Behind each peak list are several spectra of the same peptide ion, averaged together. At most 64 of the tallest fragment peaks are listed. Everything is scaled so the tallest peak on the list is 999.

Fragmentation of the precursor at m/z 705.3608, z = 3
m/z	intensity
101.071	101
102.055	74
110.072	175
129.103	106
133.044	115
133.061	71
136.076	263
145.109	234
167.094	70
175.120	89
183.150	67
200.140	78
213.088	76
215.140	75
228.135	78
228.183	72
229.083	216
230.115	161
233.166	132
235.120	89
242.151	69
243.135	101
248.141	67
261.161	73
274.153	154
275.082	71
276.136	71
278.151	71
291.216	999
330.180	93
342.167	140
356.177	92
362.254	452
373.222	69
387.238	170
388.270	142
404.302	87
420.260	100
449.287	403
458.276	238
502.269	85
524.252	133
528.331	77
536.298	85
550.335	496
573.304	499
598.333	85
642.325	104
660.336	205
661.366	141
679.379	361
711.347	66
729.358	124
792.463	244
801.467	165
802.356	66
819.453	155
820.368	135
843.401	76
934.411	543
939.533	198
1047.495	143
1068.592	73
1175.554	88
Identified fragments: 291.216 (y1), 934.411 (b7), 573.304 (b4), 550.335 (y4), 362.254 (y2), 449.287 (y3), 679.379 (y5), 792.463 (y6), 458.276 (b3), 145.109 (intact tag), 660.336 (b5), 939.533 (y7), 387.238 (b2), 274.153 (b1), 1047.495 (b8), 661.366 (y5-18), 820.368 (b6), 233.166 (FL-28 internal), 133.044 (imm(C(cam))), 642.325 (b5-18), 101.071 (imm(Q)), 243.135 (LE internal), 1175.554 (b9), 228.135 (NI internal), 200.140 (NI-28 internal), 215.140 (LE-28 internal), 102.055 (imm(E)), 261.161 (FL internal), 276.136 (QF internal), 275.082 (C[Carbamidomethyl]N internal), 242.151 (IQ internal), 248.141 (QF-28 internal), 802.356 (b6-18)
Suggested sequence: [iTRAQ4plex]-ELADSC[Carbamidomethyl]NIQFLETSAK[iTRAQ4plex], 99%
Calculated monoisotopic mass: 2113.0605 Da
Order not shown by the fragments: none

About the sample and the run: The analysed material came from Plasmodium falciparum. Frag. method: HCD.